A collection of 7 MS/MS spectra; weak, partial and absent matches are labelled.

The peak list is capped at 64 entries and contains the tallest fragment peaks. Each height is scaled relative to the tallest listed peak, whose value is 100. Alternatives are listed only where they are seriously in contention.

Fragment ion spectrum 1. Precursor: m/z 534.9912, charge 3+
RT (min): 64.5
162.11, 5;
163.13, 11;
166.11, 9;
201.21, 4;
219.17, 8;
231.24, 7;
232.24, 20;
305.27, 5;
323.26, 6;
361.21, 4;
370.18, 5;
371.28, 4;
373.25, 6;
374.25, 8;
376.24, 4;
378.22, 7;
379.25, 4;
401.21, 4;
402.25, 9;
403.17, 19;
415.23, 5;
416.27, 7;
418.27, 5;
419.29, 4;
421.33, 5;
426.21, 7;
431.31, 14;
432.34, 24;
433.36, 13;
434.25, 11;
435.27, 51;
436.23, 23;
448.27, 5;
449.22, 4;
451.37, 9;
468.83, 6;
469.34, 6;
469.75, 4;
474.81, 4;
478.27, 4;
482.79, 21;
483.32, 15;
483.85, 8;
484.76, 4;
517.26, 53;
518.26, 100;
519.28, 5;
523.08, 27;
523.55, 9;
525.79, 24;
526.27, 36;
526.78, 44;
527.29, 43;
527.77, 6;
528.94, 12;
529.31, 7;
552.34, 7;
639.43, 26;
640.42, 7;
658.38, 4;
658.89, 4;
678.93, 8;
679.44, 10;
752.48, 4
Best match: FVK(itraq8)GDISTK(itraq8) 98%
Mods: an iTRAQ 8-plex tag on K3 and an iTRAQ 8-plex tag on K9 | Source protein: Propionyl-CoA carboxylase alpha chain, mitochondrial (PCCA, P05165) | Location: 494-502 | Neutral mass: 1601.952 Da
Peak identities:
162.11, 5 n/a;
163.13, 11 n/a;
166.11, 9 n/a;
201.21, 4 n/a;
219.17, 8 a2;
231.24, 7 n/a;
232.24, 20 n/a;
305.27, 5 n/a;
323.26, 6 n/a;
361.21, 4 n/a;
370.18, 5 n/a;
371.28, 4 n/a;
373.25, 6 n/a;
374.25, 8 n/a;
376.24, 4 n/a;
378.22, 7 n/a;
379.25, 4 n/a;
401.21, 4 n/a;
402.25, 9 n/a;
403.17, 19 n/a;
415.23, 5 n/a;
416.27, 7 n/a;
418.27, 5 n/a;
419.29, 4 n/a;
421.33, 5 n/a;
426.21, 7 n/a;
431.31, 14 n/a;
432.34, 24 n/a;
433.36, 13 n/a;
434.25, 11 n/a;
435.27, 51 n/a;
436.23, 23 n/a;
448.27, 5 n/a;
449.22, 4 n/a;
451.37, 9 y1;
468.83, 6 n/a;
469.34, 6 n/a;
469.75, 4 n/a;
474.81, 4 n/a;
478.27, 4 n/a;
482.79, 21 b6++;
483.32, 15 n/a;
483.85, 8 n/a;
484.76, 4 n/a;
517.26, 53 b7-H2O++;
518.26, 100 n/a;
519.28, 5 n/a;
523.08, 27 n/a;
523.55, 9 n/a;
525.79, 24 n/a;
526.27, 36 n/a;
526.78, 44 b7++;
527.29, 43 n/a;
527.77, 6 n/a;
528.94, 12 n/a;
529.31, 7 n/a;
552.34, 7 y2;
639.43, 26 y3;
640.42, 7 y3 isotope;
658.38, 4 n/a;
658.89, 4 n/a;
678.93, 8 y7++;
679.44, 10 b3;
752.48, 4 y4

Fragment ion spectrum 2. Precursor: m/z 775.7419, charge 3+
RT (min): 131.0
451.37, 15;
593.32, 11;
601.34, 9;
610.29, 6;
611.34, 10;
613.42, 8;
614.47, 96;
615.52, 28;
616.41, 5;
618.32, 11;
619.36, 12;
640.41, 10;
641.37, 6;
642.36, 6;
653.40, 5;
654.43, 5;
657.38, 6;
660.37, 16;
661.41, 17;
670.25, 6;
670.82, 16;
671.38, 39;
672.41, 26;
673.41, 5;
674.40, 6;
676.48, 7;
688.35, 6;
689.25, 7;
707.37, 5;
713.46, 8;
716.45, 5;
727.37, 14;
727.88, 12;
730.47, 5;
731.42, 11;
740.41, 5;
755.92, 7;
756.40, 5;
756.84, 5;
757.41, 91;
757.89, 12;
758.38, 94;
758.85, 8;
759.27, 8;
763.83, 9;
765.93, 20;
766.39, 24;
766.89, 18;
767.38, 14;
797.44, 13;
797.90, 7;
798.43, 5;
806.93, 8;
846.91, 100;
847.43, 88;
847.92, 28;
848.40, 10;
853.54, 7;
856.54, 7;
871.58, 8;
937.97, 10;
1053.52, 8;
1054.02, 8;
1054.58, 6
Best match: (itraq8)-EAGGN(deam)MSIQ(deam)FLGTVYK(itraq8) 40%; other 60%
Neutral mass: 2324.204 Da
Peak identities:
451.37, 15 y1;
593.32, 11 n/a;
601.34, 9 b4-H2O;
610.29, 6 n/a;
611.34, 10 n/a;
613.42, 8 n/a;
614.47, 96 y2;
615.52, 28 y2 isotope;
616.41, 5 n/a;
618.32, 11 n/a;
619.36, 12 b4;
640.41, 10 n/a;
641.37, 6 n/a;
642.36, 6 n/a;
653.40, 5 n/a;
654.43, 5 n/a;
657.38, 6 n/a;
660.37, 16 n/a;
661.41, 17 n/a;
670.25, 6 n/a;
670.82, 16 n/a;
671.38, 39 b10++;
672.41, 26 n/a;
673.41, 5 n/a;
674.40, 6 n/a;
676.48, 7 n/a;
688.35, 6 n/a;
689.25, 7 n/a;
707.37, 5 n/a;
713.46, 8 y3;
716.45, 5 b5-H2O;
727.37, 14 n/a;
727.88, 12 b11++;
730.47, 5 n/a;
731.42, 11 y10++;
740.41, 5 n/a;
755.92, 7 n/a;
756.40, 5 b12++;
756.84, 5 n/a;
757.41, 91 n/a;
757.89, 12 n/a;
758.38, 94 n/a;
758.85, 8 n/a;
759.27, 8 n/a;
763.83, 9 n/a;
765.93, 20 n/a;
766.39, 24 n/a;
766.89, 18 n/a;
767.38, 14 n/a;
797.44, 13 n/a;
797.90, 7 n/a;
798.43, 5 n/a;
806.93, 8 b13++;
846.91, 100 n/a;
847.43, 88 b14-H2O++ or b6-H2O;
847.92, 28 n/a;
848.40, 10 n/a;
853.54, 7 y5-H2O;
856.54, 7 b14++;
871.58, 8 y5;
937.97, 10 n/a;
1053.52, 8 n/a;
1054.02, 8 n/a;
1054.58, 6 n/a

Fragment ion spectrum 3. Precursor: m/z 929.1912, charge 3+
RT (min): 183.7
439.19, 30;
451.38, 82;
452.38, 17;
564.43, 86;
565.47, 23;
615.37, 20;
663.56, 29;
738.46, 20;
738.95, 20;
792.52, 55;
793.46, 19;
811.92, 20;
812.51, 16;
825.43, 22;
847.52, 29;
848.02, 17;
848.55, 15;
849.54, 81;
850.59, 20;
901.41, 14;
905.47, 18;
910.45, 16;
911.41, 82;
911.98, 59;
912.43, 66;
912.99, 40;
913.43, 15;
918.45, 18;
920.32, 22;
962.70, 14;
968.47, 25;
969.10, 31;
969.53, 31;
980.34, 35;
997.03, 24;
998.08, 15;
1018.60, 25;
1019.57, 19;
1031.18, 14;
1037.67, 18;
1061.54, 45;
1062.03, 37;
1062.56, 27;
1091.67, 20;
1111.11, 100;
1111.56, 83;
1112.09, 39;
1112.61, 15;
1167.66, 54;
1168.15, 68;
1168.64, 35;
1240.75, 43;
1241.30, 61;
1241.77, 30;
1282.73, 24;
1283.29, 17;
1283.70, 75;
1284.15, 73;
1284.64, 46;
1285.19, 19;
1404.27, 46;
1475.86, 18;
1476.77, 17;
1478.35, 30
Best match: (itraq8)-ESGDVLLSGAEIFAELGEVIK(itraq8) isolated at M+1 99%
Mods: an iTRAQ 8-plex tag on the N-terminus and an iTRAQ 8-plex tag on K21 | Source protein: Ketimine reductase mu-crystallin (CRYM, Q14894) | Location: 257-277 | Neutral mass: 2784.552 Da (M+1 peak)
Peak identities:
439.19, 30 n/a;
451.38, 82 y1;
452.38, 17 y1 isotope;
564.43, 86 y2;
565.47, 23 y2 isotope;
615.37, 20 n/a;
663.56, 29 y3;
738.46, 20 b12++;
738.95, 20 n/a;
792.52, 55 y4;
793.46, 19 y4 isotope;
811.92, 20 b13++ or y12++;
812.51, 16 n/a;
825.43, 22 n/a;
847.52, 29 b14++;
848.02, 17 n/a;
848.55, 15 n/a;
849.54, 81 y5;
850.59, 20 y5 isotope;
901.41, 14 n/a;
905.47, 18 b6;
910.45, 16 n/a;
911.41, 82 n/a;
911.98, 59 b15++;
912.43, 66 n/a;
912.99, 40 n/a;
913.43, 15 n/a;
918.45, 18 n/a;
920.32, 22 n/a;
962.70, 14 y6;
968.47, 25 b16++;
969.10, 31 n/a;
969.53, 31 n/a;
980.34, 35 n/a;
997.03, 24 b17++ or y16++;
998.08, 15 n/a;
1018.60, 25 b7;
1019.57, 19 b7 isotope;
1031.18, 14 n/a;
1037.67, 18 y17-H2O++;
1061.54, 45 b18++;
1062.03, 37 n/a;
1062.56, 27 n/a;
1091.67, 20 y7;
1111.11, 100 b19++;
1111.56, 83 n/a;
1112.09, 39 n/a;
1112.61, 15 n/a;
1167.66, 54 b20++;
1168.15, 68 n/a;
1168.64, 35 n/a;
1240.75, 43 n/a;
1241.30, 61 n/a;
1241.77, 30 n/a;
1282.73, 24 n/a;
1283.29, 17 n/a;
1283.70, 75 n/a;
1284.15, 73 n/a;
1284.64, 46 n/a;
1285.19, 19 n/a;
1404.27, 46 n/a;
1475.86, 18 b12;
1476.77, 17 b12 isotope;
1478.35, 30 n/a

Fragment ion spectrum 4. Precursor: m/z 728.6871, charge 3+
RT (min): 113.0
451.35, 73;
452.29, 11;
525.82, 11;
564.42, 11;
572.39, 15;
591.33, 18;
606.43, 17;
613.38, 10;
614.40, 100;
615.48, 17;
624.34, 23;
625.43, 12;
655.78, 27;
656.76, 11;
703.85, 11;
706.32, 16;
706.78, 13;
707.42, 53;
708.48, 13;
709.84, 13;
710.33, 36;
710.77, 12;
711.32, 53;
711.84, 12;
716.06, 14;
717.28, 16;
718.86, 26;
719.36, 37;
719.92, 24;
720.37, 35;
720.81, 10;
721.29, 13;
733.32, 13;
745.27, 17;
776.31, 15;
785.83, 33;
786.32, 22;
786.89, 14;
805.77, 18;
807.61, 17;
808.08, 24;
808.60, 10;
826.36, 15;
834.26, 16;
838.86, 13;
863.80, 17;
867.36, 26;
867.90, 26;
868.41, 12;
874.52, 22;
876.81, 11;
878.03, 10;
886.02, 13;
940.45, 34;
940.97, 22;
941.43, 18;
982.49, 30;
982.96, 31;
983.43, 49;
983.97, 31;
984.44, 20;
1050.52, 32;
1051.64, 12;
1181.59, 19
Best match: (itraq8)-N(deam)SVTPDMMEEMYK(itraq8) 95%
Mods: an iTRAQ 8-plex tag on the N-terminus, deamidation on N1 and an iTRAQ 8-plex tag on K13 | Source protein: Large ribosomal subunit protein uL18 (RPL5, P46777) | Location: 229-241 | Neutral mass: 2183.039 Da
Peak identities:
451.35, 73 y1;
452.29, 11 y1 isotope;
525.82, 11 b7++;
564.42, 11 n/a;
572.39, 15 n/a;
591.33, 18 b8++;
606.43, 17 b3;
613.38, 10 n/a;
614.40, 100 y2;
615.48, 17 y2 isotope;
624.34, 23 n/a;
625.43, 12 n/a;
655.78, 27 b9++;
656.76, 11 n/a;
703.85, 11 n/a;
706.32, 16 n/a;
706.78, 13 n/a;
707.42, 53 b4;
708.48, 13 b4 isotope;
709.84, 13 n/a;
710.33, 36 n/a;
710.77, 12 n/a;
711.32, 53 b10-H2O++;
711.84, 12 n/a;
716.06, 14 n/a;
717.28, 16 n/a;
718.86, 26 n/a;
719.36, 37 n/a;
719.92, 24 n/a;
720.37, 35 n/a;
720.81, 10 n/a;
721.29, 13 n/a;
733.32, 13 n/a;
745.27, 17 n/a;
776.31, 15 n/a;
785.83, 33 b11++;
786.32, 22 n/a;
786.89, 14 n/a;
805.77, 18 n/a;
807.61, 17 n/a;
808.08, 24 n/a;
808.60, 10 n/a;
826.36, 15 n/a;
834.26, 16 n/a;
838.86, 13 n/a;
863.80, 17 n/a;
867.36, 26 b12++;
867.90, 26 n/a;
868.41, 12 n/a;
874.52, 22 y4;
876.81, 11 n/a;
878.03, 10 n/a;
886.02, 13 n/a;
940.45, 34 n/a;
940.97, 22 n/a;
941.43, 18 n/a;
982.49, 30 n/a;
982.96, 31 n/a;
983.43, 49 n/a;
983.97, 31 n/a;
984.44, 20 n/a;
1050.52, 32 b7;
1051.64, 12 b7 isotope;
1181.59, 19 b8

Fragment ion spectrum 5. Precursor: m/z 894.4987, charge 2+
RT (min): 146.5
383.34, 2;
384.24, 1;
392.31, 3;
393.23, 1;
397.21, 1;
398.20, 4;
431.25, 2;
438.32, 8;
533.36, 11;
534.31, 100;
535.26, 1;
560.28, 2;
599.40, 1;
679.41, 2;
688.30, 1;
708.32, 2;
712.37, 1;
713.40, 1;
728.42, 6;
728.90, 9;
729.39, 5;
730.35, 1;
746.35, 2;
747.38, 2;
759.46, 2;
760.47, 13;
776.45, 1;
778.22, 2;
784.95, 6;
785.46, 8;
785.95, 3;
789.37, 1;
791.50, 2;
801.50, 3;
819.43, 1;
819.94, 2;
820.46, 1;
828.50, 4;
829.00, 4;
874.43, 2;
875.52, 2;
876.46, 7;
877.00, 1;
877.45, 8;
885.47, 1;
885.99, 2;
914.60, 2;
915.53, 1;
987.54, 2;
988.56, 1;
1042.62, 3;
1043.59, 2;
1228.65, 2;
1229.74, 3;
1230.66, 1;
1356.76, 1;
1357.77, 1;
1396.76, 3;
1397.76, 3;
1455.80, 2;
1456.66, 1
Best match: (itraq8)-SPAQILQWQVLSN 90%
Mods: an iTRAQ 8-plex tag on the N-terminus | Source protein: Kappa-casein (CSN3, P02668) | Location: 90-102 | Neutral mass: 1786.983 Da
Peak identities:
383.34, 2 n/a;
384.24, 1 n/a;
392.31, 3 b1;
393.23, 1 b1 isotope;
397.21, 1 n/a;
398.20, 4 n/a;
431.25, 2 n/a;
438.32, 8 n/a;
533.36, 11 n/a;
534.31, 100 n/a;
535.26, 1 n/a;
560.28, 2 n/a;
599.40, 1 n/a;
679.41, 2 n/a;
688.30, 1 n/a;
708.32, 2 n/a;
712.37, 1 n/a;
713.40, 1 n/a;
728.42, 6 y6-H2O;
728.90, 9 n/a;
729.39, 5 n/a;
730.35, 1 n/a;
746.35, 2 y6;
747.38, 2 n/a;
759.46, 2 n/a;
760.47, 13 n/a;
776.45, 1 n/a;
778.22, 2 n/a;
784.95, 6 n/a;
785.46, 8 n/a;
785.95, 3 n/a;
789.37, 1 n/a;
791.50, 2 n/a;
801.50, 3 b5;
819.43, 1 n/a;
819.94, 2 n/a;
820.46, 1 n/a;
828.50, 4 n/a;
829.00, 4 n/a;
874.43, 2 n/a;
875.52, 2 n/a;
876.46, 7 n/a;
877.00, 1 n/a;
877.45, 8 n/a;
885.47, 1 n/a;
885.99, 2 n/a;
914.60, 2 b6;
915.53, 1 b6 isotope;
987.54, 2 n/a;
988.56, 1 n/a;
1042.62, 3 b7;
1043.59, 2 b7 isotope;
1228.65, 2 n/a;
1229.74, 3 n/a;
1230.66, 1 n/a;
1356.76, 1 b9;
1357.77, 1 n/a;
1396.76, 3 y12;
1397.76, 3 y12 isotope;
1455.80, 2 b10;
1456.66, 1 b10 isotope

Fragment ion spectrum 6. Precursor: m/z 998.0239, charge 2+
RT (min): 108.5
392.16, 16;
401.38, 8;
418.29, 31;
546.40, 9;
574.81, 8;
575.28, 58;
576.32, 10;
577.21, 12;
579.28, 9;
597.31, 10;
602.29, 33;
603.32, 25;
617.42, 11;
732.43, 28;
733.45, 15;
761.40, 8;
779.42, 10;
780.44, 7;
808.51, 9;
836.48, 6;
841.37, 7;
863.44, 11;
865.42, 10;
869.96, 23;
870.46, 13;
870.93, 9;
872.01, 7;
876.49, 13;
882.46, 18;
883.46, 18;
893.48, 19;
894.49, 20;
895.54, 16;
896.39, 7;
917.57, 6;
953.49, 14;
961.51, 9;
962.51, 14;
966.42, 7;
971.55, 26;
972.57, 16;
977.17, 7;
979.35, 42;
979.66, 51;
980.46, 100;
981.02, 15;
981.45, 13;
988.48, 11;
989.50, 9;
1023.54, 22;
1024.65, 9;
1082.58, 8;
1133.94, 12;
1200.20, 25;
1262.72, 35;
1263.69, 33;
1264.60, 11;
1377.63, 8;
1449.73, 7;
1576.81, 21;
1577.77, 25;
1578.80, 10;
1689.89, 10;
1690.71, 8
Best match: (itraq8)-IGAADYQPTEQDILR isolated at M+1 90%
Mods: an iTRAQ 8-plex tag on the N-terminus | Source protein: Guanine nucleotide-binding protein G(o) subunit alpha (GNAO1, P09471) | Location: 163-177 | Neutral mass: 1994.033 Da (M+1 peak)
Peak identities:
392.16, 16 n/a;
401.38, 8 y3;
418.29, 31 b1;
546.40, 9 b3;
574.81, 8 n/a;
575.28, 58 n/a;
576.32, 10 n/a;
577.21, 12 n/a;
579.28, 9 n/a;
597.31, 10 n/a;
602.29, 33 n/a;
603.32, 25 n/a;
617.42, 11 b4;
732.43, 28 b5;
733.45, 15 b5 isotope;
761.40, 8 n/a;
779.42, 10 n/a;
780.44, 7 n/a;
808.51, 9 n/a;
836.48, 6 n/a;
841.37, 7 n/a;
863.44, 11 n/a;
865.42, 10 n/a;
869.96, 23 n/a;
870.46, 13 n/a;
870.93, 9 n/a;
872.01, 7 n/a;
876.49, 13 n/a;
882.46, 18 n/a;
883.46, 18 n/a;
893.48, 19 n/a;
894.49, 20 n/a;
895.54, 16 b6;
896.39, 7 b6 isotope;
917.57, 6 n/a;
953.49, 14 y8-H2O;
961.51, 9 n/a;
962.51, 14 n/a;
966.42, 7 n/a;
971.55, 26 y8;
972.57, 16 y8 isotope;
977.17, 7 n/a;
979.35, 42 n/a;
979.66, 51 n/a;
980.46, 100 n/a;
981.02, 15 n/a;
981.45, 13 n/a;
988.48, 11 parent-H2O++;
989.50, 9 n/a;
1023.54, 22 b7;
1024.65, 9 b7 isotope;
1082.58, 8 y9-NH3;
1133.94, 12 n/a;
1200.20, 25 n/a;
1262.72, 35 y10;
1263.69, 33 y10 isotope;
1264.60, 11 n/a;
1377.63, 8 y11;
1449.73, 7 n/a;
1576.81, 21 y14;
1577.77, 25 n/a;
1578.80, 10 n/a;
1689.89, 10 b13-NH3;
1690.71, 8 b13-NH3 isotope

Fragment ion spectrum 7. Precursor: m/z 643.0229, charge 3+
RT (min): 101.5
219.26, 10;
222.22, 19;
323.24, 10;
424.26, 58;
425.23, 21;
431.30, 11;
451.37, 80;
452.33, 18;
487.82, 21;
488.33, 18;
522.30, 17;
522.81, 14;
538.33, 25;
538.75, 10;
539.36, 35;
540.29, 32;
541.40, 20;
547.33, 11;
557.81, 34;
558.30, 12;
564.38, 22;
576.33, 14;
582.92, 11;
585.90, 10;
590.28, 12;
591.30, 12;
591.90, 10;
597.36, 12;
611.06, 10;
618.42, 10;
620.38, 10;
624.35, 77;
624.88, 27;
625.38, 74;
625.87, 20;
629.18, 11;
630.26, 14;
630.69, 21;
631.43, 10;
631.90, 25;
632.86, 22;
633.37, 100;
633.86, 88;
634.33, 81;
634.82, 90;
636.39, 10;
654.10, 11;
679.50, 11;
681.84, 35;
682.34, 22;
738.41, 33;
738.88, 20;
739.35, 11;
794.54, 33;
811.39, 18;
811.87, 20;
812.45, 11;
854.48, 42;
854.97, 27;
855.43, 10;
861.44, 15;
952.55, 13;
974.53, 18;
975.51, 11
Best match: (itraq8)-NQWQLSADDLK(itraq8) isolated at M+1 90%
Mods: an iTRAQ 8-plex tag on the N-terminus and an iTRAQ 8-plex tag on K11 | Source protein: 2',3'-cyclic-nucleotide 3'-phosphodiesterase (CNP, P09543) | Location: 165-175 | Neutral mass: 1926.047 Da (M+1 peak)
Peak identities:
219.26, 10 n/a;
222.22, 19 n/a;
323.24, 10 n/a;
424.26, 58 n/a;
425.23, 21 n/a;
431.30, 11 n/a;
451.37, 80 y1;
452.33, 18 y1 isotope;
487.82, 21 b5++;
488.33, 18 n/a;
522.30, 17 n/a;
522.81, 14 n/a;
538.33, 25 n/a;
538.75, 10 n/a;
539.36, 35 n/a;
540.29, 32 n/a;
541.40, 20 n/a;
547.33, 11 b2;
557.81, 34 b7-H2O++;
558.30, 12 n/a;
564.38, 22 y2;
576.33, 14 n/a;
582.92, 11 n/a;
585.90, 10 n/a;
590.28, 12 n/a;
591.30, 12 n/a;
591.90, 10 n/a;
597.36, 12 y8++;
611.06, 10 n/a;
618.42, 10 n/a;
620.38, 10 n/a;
624.35, 77 b8++;
624.88, 27 n/a;
625.38, 74 n/a;
625.87, 20 n/a;
629.18, 11 n/a;
630.26, 14 n/a;
630.69, 21 n/a;
631.43, 10 n/a;
631.90, 25 n/a;
632.86, 22 n/a;
633.37, 100 n/a;
633.86, 88 n/a;
634.33, 81 n/a;
634.82, 90 n/a;
636.39, 10 n/a;
654.10, 11 n/a;
679.50, 11 y3;
681.84, 35 b9++;
682.34, 22 n/a;
738.41, 33 b10++;
738.88, 20 n/a;
739.35, 11 n/a;
794.54, 33 y4;
811.39, 18 n/a;
811.87, 20 n/a;
812.45, 11 n/a;
854.48, 42 n/a;
854.97, 27 n/a;
855.43, 10 n/a;
861.44, 15 b4;
952.55, 13 y6;
974.53, 18 b5;
975.51, 11 b5 isotope

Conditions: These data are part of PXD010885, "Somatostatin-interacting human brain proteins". The sample material stems from Homo sapiens. Enzymatic digestion was performed using trypsin. For these measurements the instrument was Orbitrap Fusion ETD and fragmentation was done by CID. Expect fragment mass errors of up to 0.5 m/z.